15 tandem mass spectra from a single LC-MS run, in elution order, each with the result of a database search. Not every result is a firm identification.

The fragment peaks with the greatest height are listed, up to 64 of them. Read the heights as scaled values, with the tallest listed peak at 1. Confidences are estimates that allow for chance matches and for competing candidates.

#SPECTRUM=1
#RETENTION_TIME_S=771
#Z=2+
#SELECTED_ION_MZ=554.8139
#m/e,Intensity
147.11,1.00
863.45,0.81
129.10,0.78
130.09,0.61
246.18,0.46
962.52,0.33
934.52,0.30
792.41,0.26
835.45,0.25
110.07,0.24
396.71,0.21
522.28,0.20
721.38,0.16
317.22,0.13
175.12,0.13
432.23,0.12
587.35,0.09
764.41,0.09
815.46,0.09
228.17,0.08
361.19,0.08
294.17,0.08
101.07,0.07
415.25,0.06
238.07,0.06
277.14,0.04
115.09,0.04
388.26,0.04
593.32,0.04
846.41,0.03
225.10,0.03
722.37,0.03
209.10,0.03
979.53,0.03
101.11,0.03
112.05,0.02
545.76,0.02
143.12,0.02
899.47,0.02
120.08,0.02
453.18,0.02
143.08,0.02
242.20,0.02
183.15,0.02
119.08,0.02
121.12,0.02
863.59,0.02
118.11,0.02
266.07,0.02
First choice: no peptide assigned
Precursor neutral mass: 1107.613 Da

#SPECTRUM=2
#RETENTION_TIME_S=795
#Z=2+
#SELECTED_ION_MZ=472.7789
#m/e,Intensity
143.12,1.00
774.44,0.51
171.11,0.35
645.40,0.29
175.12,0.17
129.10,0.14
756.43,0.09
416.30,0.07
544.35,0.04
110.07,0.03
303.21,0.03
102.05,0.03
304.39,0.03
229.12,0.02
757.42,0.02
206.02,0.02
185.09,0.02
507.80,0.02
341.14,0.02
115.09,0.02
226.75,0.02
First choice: AVETQLKR
Estimated confidence: 0.98
Lower-ranked matches: n/a
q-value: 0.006; Precursor neutral mass: 943.543 Da
Fragment ions: 175.12 -> y1+ | 303.21 -> y2+ | 416.30 -> y3+ | 544.35 -> y4+ | 645.40 -> y5+ | 774.44 -> y6+ | 171.11 -> b2+ | 756.43 -> y6-H2O+ | 757.42 -> y6-NH3+ | 143.12 -> a2+ | 229.12 -> internal VE | 102.05 -> imm. E

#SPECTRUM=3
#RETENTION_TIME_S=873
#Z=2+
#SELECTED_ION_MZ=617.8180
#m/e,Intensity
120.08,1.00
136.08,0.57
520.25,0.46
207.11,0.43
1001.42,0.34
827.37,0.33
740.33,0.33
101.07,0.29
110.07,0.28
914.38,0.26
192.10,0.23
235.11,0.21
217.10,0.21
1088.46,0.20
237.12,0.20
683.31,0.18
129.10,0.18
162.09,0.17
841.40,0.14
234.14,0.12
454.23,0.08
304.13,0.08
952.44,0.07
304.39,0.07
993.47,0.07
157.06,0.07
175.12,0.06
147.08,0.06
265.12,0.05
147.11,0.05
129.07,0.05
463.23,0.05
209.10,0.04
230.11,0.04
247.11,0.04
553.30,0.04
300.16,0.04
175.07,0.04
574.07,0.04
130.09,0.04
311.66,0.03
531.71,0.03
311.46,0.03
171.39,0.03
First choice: unknown
Precursor neutral mass: 1233.621 Da
A peptide near this m/z would explain some peaks: FSSSSGYGGGSSR, 2+, precursor 618.27. Ions: 175.12 -> y1+ | 235.11 -> b2+ | 463.23 -> y5+ | 520.25 -> y6+ | 683.31 -> y7+ | 740.33 -> y8+ | 827.37 -> y9+ | 1001.42 -> y11+ | 1088.46 -> y12+

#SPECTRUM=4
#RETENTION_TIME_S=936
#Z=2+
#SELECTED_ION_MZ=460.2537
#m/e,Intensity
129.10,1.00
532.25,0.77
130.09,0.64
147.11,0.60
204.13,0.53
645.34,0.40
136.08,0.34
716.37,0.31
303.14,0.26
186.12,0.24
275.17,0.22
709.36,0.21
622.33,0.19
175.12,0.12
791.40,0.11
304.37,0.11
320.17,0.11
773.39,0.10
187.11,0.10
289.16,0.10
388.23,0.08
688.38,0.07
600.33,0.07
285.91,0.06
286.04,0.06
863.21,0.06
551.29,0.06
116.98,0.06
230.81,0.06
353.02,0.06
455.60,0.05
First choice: YRPDIAGK
Estimated confidence: 0.80
Lower-ranked matches: n/a
Precursor neutral mass: 918.493 Da
Fragment ions: 147.11 -> y1+ | 204.13 -> y2+ | 275.17 -> y3+ | 600.33 -> y6+ | 320.17 -> b2+ | 532.25 -> b4+ | 645.34 -> b5+ | 716.37 -> b6+ | 773.39 -> b7+ | 129.10 -> y1-H2O+ | 130.09 -> y1-NH3+ | 186.12 -> y2-H2O+ | 187.11 -> y2-NH3+ | 303.14 -> b2-NH3+ | 688.38 -> a6+ | 136.08 -> imm. Y

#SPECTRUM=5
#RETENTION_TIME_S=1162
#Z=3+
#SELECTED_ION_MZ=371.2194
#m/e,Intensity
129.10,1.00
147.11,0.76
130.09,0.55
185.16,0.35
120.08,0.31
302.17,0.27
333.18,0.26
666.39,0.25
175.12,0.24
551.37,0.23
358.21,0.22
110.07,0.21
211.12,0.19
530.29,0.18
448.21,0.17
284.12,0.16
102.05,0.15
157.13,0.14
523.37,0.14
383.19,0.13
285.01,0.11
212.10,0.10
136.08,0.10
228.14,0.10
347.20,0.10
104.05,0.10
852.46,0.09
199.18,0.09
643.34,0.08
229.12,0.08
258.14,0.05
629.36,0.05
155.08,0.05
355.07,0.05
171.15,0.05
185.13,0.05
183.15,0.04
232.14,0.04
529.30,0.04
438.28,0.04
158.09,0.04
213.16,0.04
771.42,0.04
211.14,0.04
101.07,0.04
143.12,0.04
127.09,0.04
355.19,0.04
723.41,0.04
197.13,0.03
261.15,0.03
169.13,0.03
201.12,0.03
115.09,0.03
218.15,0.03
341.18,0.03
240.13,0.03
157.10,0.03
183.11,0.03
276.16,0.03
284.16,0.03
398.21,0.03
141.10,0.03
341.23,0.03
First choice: IARPLIDGEK
Estimated confidence: 0.98
Lower-ranked matches: n/a
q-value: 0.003; Protein: Uncharacterized protein (PCOR1329_LOCUS83895, A0ABN9YFF7); Residues: 124-133; Precursor neutral mass: 1110.636 Da
Fragment ions: 147.11 -> y1+ | 276.16 -> y2+ | 333.18 -> y3+ | 448.21 -> y4+ | 771.42 -> y7+ | 185.13 -> b2+ | 341.23 -> b3+ | 438.28 -> b4+ | 551.37 -> b5+ | 129.10 -> y1-H2O+ | 130.09 -> y1-NH3+ | 258.14 -> y2-H2O+ | 157.13 -> a2+ | 523.37 -> a5+ | 102.05 -> imm. E

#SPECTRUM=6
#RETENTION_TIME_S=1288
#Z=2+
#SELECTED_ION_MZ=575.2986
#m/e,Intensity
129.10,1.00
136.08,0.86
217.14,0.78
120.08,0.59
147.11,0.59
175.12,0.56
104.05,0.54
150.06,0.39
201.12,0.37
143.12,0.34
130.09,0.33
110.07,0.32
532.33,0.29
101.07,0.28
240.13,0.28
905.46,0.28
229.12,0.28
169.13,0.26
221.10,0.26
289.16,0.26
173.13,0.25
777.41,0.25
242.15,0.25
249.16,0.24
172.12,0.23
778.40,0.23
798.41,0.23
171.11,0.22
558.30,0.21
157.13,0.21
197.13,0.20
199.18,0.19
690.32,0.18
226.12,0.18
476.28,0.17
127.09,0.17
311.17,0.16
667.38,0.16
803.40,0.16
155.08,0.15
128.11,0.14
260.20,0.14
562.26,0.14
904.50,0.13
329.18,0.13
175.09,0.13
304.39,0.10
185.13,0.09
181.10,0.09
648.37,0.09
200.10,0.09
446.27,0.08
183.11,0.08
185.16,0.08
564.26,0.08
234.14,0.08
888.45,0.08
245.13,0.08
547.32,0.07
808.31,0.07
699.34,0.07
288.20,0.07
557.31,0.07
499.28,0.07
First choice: MLQETASTLR
Estimated confidence: 0.95
Lower-ranked matches: n/a
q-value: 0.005; Protein: Kinesin-like protein (PCOR1329_LOCUS199, A0ABN9PAP2); Residues: 322-331; Precursor neutral mass: 1148.583 Da
Fragment ions: 175.12 -> y1+ | 288.20 -> y2+ | 476.28 -> y4+ | 547.32 -> y5+ | 648.37 -> y6+ | 777.41 -> y7+ | 905.46 -> y8+ | 245.13 -> b2+ | 217.14 -> a2+ | 101.07 -> imm. Q | 104.05 -> imm. M

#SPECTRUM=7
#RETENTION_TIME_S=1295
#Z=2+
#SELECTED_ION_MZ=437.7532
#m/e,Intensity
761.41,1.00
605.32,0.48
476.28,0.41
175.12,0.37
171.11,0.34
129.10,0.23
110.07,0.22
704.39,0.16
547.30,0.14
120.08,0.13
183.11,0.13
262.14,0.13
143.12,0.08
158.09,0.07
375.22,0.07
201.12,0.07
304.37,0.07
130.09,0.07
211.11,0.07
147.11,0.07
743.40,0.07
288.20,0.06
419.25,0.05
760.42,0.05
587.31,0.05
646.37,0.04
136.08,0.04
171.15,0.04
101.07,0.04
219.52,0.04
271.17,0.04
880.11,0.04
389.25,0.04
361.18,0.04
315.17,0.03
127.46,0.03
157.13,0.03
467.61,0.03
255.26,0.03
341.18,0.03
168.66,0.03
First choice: IGVESTLR
Estimated confidence: 0.99
Lower-ranked matches: n/a
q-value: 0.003; Precursor neutral mass: 873.492 Da
Fragment ions: 175.12 -> y1+ | 288.20 -> y2+ | 389.25 -> y3+ | 476.28 -> y4+ | 605.32 -> y5+ | 704.39 -> y6+ | 761.41 -> y7+ | 171.11 -> b2+ | 158.09 -> y1-NH3+ | 271.17 -> y2-NH3+ | 743.40 -> y7-H2O+ | 143.12 -> a2+

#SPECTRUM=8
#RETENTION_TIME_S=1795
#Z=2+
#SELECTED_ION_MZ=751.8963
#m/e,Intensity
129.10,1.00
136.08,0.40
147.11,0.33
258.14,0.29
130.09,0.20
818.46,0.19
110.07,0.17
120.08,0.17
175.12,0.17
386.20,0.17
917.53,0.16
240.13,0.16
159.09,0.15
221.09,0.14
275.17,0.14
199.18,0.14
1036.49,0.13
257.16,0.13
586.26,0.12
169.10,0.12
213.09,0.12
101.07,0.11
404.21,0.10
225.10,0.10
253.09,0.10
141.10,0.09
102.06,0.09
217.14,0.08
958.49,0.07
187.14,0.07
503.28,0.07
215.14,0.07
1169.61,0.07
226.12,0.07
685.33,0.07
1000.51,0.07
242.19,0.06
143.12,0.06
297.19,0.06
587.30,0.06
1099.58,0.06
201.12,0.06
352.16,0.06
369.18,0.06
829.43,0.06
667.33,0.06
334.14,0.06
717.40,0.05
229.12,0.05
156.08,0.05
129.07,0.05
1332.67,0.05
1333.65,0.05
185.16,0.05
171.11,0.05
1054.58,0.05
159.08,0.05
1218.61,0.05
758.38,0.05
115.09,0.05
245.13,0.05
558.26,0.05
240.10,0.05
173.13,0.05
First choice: GEPVTAGAFGIVEAGK
Estimated confidence: 0.75
Lower-ranked matches: n/a
Precursor neutral mass: 1501.778 Da
Fragment ions: 147.11 -> y1+ | 275.17 -> y3+ | 404.21 -> y4+ | 503.28 -> y5+ | 1000.51 -> b11+ | 1099.58 -> b12+ | 129.10 -> y1-H2O+ | 130.09 -> y1-NH3+ | 257.16 -> y3-H2O+ | 258.14 -> y3-NH3+ | 386.20 -> y4-H2O+ | 159.08 -> a2+ | 102.06 -> imm. E | 120.08 -> imm. F

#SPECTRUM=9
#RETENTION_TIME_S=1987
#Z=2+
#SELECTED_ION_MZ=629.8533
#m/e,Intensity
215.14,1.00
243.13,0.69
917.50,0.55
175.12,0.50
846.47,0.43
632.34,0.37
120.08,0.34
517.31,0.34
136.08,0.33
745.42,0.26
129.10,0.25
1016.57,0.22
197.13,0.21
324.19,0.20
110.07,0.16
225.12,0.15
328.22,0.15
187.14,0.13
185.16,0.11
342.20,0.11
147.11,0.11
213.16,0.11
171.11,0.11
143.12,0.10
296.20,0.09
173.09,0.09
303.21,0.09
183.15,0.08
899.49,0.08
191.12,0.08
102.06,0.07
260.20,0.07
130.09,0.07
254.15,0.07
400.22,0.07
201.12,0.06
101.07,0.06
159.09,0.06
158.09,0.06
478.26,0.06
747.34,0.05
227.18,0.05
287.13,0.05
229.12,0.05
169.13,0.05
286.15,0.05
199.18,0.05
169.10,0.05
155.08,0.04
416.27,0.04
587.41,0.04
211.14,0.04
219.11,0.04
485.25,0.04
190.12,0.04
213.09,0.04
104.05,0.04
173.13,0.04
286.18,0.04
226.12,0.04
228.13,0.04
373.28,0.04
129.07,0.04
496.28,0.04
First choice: ELVATIDTLQR
Estimated confidence: 0.99
Lower-ranked matches: n/a
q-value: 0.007; Precursor neutral mass: 1257.692 Da
Fragment ions: 175.12 -> y1+ | 517.31 -> y4+ | 632.34 -> y5+ | 745.42 -> y6+ | 846.47 -> y7+ | 917.50 -> y8+ | 1016.57 -> y9+ | 243.13 -> b2+ | 342.20 -> b3+ | 158.09 -> y1-NH3+ | 899.49 -> y8-H2O+ | 225.12 -> b2-H2O+ | 324.19 -> b3-H2O+ | 496.28 -> b5-H2O+ | 102.06 -> a1+ | 215.14 -> a2+ | 143.12 -> internal VA-CO | 155.08 -> internal AT-H2O | 171.11 -> internal VA | 173.09 -> internal AT | 185.16 -> internal LV-CO | 201.12 -> internal ID-CO | 213.16 -> internal LV | 229.12 -> internal ID | 286.18 -> internal ATI | 101.07 -> imm. Q

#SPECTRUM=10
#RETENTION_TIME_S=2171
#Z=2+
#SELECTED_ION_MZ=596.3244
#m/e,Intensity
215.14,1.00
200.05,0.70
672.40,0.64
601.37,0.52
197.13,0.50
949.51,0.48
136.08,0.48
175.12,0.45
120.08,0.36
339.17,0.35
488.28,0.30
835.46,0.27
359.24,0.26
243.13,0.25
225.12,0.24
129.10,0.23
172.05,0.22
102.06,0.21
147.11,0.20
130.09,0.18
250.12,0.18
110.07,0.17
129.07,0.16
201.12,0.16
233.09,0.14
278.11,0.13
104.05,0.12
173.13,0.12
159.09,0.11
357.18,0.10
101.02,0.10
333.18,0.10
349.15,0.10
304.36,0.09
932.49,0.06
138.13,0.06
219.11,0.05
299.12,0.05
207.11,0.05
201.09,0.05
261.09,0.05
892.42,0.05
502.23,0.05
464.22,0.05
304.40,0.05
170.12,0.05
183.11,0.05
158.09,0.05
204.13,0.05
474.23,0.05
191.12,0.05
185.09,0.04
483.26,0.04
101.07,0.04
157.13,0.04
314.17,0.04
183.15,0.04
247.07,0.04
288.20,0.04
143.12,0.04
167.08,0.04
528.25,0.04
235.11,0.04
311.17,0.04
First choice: EINYALEALR
Estimated confidence: 0.99
Lower-ranked matches: n/a
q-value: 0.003; Protein: Protein farnesyltransferase/geranylgeranyltransferase type-1 subunit alpha (PCOR1329_LOCUS23131, A0ABN9RUB0); Residues: 227-236; Precursor neutral mass: 1190.634 Da
Fragment ions: 175.12 -> y1+ | 288.20 -> y2+ | 359.24 -> y3+ | 488.28 -> y4+ | 601.37 -> y5+ | 672.40 -> y6+ | 835.46 -> y7+ | 949.51 -> y8+ | 243.13 -> b2+ | 357.18 -> b3+ | 158.09 -> y1-NH3+ | 932.49 -> y8-NH3+ | 225.12 -> b2-H2O+ | 339.17 -> b3-H2O+ | 502.23 -> b4-H2O+ | 102.06 -> a1+ | 215.14 -> a2+ | 201.09 -> internal EA | 207.11 -> internal YA-CO | 235.11 -> internal YA | 250.12 -> internal NY-CO | 278.11 -> internal NY | 314.17 -> internal ALE | 349.15 -> internal NYA | 136.08 -> imm. Y

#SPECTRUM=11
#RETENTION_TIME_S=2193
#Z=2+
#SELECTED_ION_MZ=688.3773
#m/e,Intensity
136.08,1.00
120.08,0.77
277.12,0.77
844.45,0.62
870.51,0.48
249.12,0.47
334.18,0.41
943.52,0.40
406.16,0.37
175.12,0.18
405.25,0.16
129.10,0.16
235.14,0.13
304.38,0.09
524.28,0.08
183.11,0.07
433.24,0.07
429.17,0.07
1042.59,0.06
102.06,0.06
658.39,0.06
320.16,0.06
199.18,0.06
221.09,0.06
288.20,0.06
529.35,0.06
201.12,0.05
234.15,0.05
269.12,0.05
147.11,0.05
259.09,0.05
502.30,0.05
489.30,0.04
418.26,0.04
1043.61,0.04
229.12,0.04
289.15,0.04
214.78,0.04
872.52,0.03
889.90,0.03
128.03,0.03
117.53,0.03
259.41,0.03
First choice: LGYVVGEEGAILR
Estimated confidence: 0.80
Lower-ranked matches: n/a
Precursor neutral mass: 1374.740 Da
Fragment ions: 175.12 -> y1+ | 288.20 -> y2+ | 529.35 -> y5+ | 658.39 -> y6+ | 844.45 -> y8+ | 943.52 -> y9+ | 1042.59 -> y10+ | 334.18 -> b3+ | 433.24 -> b4+ | 405.25 -> a4+ | 320.16 -> internal GYV | 102.06 -> imm. E | 136.08 -> imm. Y

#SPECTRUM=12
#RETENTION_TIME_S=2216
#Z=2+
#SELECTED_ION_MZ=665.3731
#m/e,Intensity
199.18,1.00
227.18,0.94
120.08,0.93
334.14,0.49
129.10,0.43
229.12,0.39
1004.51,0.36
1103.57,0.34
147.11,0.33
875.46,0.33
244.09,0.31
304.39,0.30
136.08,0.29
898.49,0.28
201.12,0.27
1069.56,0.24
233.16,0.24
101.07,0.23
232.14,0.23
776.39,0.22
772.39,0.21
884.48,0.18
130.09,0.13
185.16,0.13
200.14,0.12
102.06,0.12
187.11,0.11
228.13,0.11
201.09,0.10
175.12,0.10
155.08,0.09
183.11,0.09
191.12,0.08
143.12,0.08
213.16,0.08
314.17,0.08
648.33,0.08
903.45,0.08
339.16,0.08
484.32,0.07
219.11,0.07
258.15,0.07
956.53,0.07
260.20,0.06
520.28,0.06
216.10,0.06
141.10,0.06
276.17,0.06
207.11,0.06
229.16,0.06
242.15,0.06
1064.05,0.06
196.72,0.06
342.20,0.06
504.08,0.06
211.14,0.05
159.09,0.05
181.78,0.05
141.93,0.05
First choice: LLVEVQQEMLK
Estimated confidence: 0.98
Lower-ranked matches: n/a
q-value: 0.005; Precursor neutral mass: 1328.732 Da
Fragment ions: 147.11 -> y1+ | 260.20 -> y2+ | 520.28 -> y4+ | 648.33 -> y5+ | 776.39 -> y6+ | 875.46 -> y7+ | 1004.51 -> y8+ | 1103.57 -> y9+ | 227.18 -> b2+ | 129.10 -> y1-H2O+ | 130.09 -> y1-NH3+ | 199.18 -> a2+ | 342.20 -> internal LVE | 101.07 -> imm. Q | 102.06 -> imm. E

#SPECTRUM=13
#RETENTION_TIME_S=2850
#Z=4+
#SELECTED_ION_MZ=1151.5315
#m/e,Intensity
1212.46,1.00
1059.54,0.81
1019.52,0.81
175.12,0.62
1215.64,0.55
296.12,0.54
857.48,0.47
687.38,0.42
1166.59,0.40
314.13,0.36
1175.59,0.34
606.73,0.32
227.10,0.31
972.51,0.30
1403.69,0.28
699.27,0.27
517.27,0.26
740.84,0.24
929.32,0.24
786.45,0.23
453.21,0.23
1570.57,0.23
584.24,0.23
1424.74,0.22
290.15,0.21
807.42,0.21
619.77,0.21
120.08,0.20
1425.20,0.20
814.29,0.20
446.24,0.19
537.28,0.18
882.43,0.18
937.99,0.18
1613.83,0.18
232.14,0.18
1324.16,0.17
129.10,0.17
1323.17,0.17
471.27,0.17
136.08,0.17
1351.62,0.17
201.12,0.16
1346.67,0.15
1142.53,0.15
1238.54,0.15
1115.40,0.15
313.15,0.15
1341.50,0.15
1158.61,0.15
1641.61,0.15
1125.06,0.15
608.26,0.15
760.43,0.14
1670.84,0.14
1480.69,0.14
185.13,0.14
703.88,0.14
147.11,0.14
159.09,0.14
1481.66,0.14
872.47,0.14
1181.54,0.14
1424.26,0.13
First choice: LHNRPTMSQTLLLSHM(ox)YPNTPESLALANDEPWDDDMYDR
Estimated confidence: 0.45
Lower-ranked matches: LHNRPTM(ox)SQTLLLSHMYPNTPESLALANDEPWDDDMYDR (0.40)
Precursor neutral mass: 4602.097 Da
Fragment ions, assuming the first: 175.12 -> y1+ | 290.15 -> y2+ | 453.21 -> y3+ | 584.24 -> y4+ | 699.27 -> y5+ | 814.29 -> y6+ | 929.32 -> y7+ | 1115.40 -> y8+ | 1212.46 -> y9+ | 606.73 -> y9++ | 1341.50 -> y10+ | 1570.57 -> y12+ | 1641.61 -> y13+ | 1166.59 -> b10+ | 1425.20 -> b25++ | 1324.16 -> b23-H2O++ | 296.12 -> internal PES-H2O | 313.15 -> internal PNT | 314.13 -> internal PES | 136.08 -> imm. Y | 159.09 -> imm. W

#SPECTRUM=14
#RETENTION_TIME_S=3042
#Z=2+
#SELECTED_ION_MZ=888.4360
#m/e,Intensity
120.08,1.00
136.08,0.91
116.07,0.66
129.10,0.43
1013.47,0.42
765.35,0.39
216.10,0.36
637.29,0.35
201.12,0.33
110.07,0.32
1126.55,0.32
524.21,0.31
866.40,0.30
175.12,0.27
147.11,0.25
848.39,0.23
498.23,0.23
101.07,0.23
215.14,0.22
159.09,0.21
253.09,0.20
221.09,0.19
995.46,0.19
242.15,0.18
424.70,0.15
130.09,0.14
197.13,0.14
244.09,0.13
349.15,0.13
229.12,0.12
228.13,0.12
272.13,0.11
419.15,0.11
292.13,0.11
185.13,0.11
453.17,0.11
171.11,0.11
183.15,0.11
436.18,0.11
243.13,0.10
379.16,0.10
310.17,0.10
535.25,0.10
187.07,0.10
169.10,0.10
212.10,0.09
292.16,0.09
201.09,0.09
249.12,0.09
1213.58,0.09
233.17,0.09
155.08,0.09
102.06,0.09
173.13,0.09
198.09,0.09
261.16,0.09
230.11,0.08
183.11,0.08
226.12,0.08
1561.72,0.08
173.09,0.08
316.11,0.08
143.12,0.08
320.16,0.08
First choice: HDEATLQAFISQYGVP
Estimated confidence: 0.90
Lower-ranked matches: n/a
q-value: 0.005; Protein: Uncharacterized protein (PCOR1329_LOCUS84073, A0ABN9YC71); Residues: 138-153; Precursor neutral mass: 1774.857 Da
Fragment ions: 116.07 -> y1+ | 215.14 -> y2+ | 253.09 -> b2+ | 453.17 -> b4+ | 866.40 -> b8+ | 1013.47 -> b9+ | 1126.55 -> b10+ | 1213.58 -> b11+ | 1561.72 -> b14+ | 197.13 -> y2-H2O+ | 848.39 -> b8-H2O+ | 424.70 -> b8-H2O++ | 995.46 -> b9-H2O+ | 498.23 -> b9-H2O++ | 155.08 -> internal AT-H2O | 173.09 -> internal AT | 173.13 -> internal IS-CO | 183.11 -> internal IS-H2O | 198.09 -> internal SQ-H2O | 201.09 -> internal EA | 201.12 -> internal IS | 216.10 -> internal SQ | 221.09 -> internal YG | 233.17 -> internal FI-CO | 242.15 -> internal LQ | 261.16 -> internal FI | 292.13 -> internal QY | 316.11 -> internal DEA | 320.16 -> internal YGV | 349.15 -> internal QYG | 379.16 -> internal SQY | 436.18 -> internal SQYG | 101.07 -> imm. Q | 102.06 -> imm. E | 110.07 -> imm. H | 120.08 -> imm. F | 136.08 -> imm. Y

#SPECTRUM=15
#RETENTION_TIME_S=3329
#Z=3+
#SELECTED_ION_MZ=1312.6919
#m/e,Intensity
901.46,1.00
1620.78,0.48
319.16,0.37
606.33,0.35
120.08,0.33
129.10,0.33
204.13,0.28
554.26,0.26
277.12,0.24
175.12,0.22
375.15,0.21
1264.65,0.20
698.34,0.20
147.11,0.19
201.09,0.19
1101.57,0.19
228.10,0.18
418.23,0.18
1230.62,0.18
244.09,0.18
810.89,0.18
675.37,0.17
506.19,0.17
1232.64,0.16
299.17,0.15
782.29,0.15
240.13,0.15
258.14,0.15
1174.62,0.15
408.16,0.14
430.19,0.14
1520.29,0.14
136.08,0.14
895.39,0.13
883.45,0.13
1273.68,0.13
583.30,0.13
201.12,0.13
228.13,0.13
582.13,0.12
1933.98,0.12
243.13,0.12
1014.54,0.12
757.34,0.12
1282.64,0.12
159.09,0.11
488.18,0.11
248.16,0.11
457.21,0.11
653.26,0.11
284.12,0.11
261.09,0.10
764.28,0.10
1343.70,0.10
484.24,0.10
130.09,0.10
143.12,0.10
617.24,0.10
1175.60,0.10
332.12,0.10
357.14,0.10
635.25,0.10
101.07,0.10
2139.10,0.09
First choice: no peptide assigned
Precursor neutral mass: 3935.054 Da

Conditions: This one is from Prorocentrum donghaiense. Experimental condition: material: cells (field phytoplankton); setting: coastal sea, dinoflagellate bloom area; extract: tryptic peptides, high-pH reversed-phase fraction. Digest: trypsin. Instrument: Q Exactive HF, HCD.